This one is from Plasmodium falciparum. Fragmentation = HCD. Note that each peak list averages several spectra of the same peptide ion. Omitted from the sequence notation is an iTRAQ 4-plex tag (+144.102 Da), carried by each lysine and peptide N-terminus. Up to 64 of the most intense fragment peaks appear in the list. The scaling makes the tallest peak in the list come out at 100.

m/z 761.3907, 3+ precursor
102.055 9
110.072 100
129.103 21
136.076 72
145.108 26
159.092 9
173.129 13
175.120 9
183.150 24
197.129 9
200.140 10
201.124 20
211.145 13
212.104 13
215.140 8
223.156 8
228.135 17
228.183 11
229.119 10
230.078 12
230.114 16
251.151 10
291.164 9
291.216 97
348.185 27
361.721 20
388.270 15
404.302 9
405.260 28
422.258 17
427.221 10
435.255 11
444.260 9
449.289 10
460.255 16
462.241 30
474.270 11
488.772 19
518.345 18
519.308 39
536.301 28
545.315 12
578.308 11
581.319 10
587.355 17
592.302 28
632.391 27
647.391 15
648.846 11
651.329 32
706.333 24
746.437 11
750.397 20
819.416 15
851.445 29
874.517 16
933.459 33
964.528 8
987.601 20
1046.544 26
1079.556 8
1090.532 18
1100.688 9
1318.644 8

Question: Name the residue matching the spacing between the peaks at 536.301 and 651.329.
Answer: A difference of 115.028 is observed; it matches aspartate (D), residue mass 115.027.

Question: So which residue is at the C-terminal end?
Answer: The residue is lysine (K).

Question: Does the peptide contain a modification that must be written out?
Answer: Modifications to report: none.

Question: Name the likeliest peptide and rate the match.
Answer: {"FLNINNDDIDITVDNMK": "99%"}

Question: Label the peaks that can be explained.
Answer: y1+ (291.22), b3+ (519.31), y4+ (651.33), y6+ (851.45), b2+ (405.26), y3+ (536.30), b4+ (632.39), whole tag (145.11), y5+ (750.40), b8+ (1090.53), y2+ (422.26), b5+ (746.44), y7+ (964.53), b10+ (1318.64), y8+ (1079.56)

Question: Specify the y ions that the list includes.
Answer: y1, y2, y3, y4, y5, y6, y7 and y8.

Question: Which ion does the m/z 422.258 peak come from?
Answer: m/z 422.258 represents y2+, namely the last 2 residues (MK), charge 1+.

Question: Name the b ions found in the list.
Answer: b2, b3, b4, b5, b8 and b10.